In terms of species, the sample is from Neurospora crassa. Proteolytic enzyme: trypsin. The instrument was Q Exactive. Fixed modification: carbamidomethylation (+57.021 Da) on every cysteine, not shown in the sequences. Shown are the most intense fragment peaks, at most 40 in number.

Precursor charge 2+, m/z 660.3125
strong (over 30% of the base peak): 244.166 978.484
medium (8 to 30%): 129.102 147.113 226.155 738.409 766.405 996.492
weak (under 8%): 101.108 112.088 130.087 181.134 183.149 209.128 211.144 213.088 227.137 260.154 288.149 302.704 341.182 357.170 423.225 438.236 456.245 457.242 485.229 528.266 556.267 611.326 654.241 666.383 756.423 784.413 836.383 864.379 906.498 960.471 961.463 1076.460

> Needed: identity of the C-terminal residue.
K, that is, lysine.

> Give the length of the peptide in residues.
Number of residues: 11.

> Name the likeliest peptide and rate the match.
RMS(ph)QAPLPDPK
Match probability: 99%

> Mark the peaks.
147.113: y1
244.166: y2
456.245: y4
666.383: y6
288.149: b2
654.241: b5
864.379: b7
1076.460: b9
129.102: y1-H2O
130.087: y1-NH3
226.155: y2-H2O
227.137: y2-NH3
341.182: y3-H2O
438.236: y4-H2O
357.170: b3-H3PO4
485.229: b4-H3PO4
556.267: b5-H3PO4
766.405: b7-H3PO4
978.484: b9-H3PO4
260.154: a2
836.383: a7
611.326: parent-H3PO4^2+
183.149: int(PL-CO)
211.144: int(PL)
213.088: int(PD)
423.225: int(PLPD)
101.108: imm. K
112.088: imm. R-NH3

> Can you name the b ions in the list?
b2, b5, b7 and b9.